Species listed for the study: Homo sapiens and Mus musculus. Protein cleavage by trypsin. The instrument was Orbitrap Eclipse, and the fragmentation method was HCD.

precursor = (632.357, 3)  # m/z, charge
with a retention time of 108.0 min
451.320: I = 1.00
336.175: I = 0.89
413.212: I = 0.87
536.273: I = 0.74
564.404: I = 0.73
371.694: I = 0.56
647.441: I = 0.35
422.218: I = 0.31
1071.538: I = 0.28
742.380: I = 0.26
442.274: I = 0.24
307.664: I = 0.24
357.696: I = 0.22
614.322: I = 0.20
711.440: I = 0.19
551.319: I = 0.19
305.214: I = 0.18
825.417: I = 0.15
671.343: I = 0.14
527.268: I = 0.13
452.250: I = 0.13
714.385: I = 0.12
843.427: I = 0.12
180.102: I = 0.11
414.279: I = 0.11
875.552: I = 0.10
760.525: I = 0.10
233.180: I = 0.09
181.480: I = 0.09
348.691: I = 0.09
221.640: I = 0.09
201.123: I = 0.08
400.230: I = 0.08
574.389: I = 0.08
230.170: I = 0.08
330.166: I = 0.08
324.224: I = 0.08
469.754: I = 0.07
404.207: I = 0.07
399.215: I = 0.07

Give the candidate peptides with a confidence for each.
[+304.2071]-HGDGATLDIM[+15.9949]LK[+304.2071]
How sure: 99%

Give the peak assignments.
- 221.640: b1++
- 305.214: intact tag
- 307.664: b3++
- 330.166: internal TLD
- 336.175: b4++
- 371.694: b5++
- 413.212: b6-H2O++
- 414.279: a1
- 422.218: b6++
- 442.274: b1
- 451.320: y1
- 469.754: b7-H2O++
- 527.268: b8-H2O++
- 536.273: b8++
- 564.404: y2
- 614.322: b3
- 647.441: y3-CH4SO
- 671.343: b4
- 711.440: y3
- 714.385: a5
- 742.380: b5
- 760.525: y4-CH4SO
- 825.417: b6-H2O
- 843.427: b6
- 875.552: y5-CH4SO
- 1071.538: b8

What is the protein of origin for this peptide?
Puromycin-sensitive aminopeptidase (Npepps, Q11011, Mus musculus), residues 755 to 766.

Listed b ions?
b1, b3, b4, b5, b6 and b8.

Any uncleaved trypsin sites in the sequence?
Count: 0.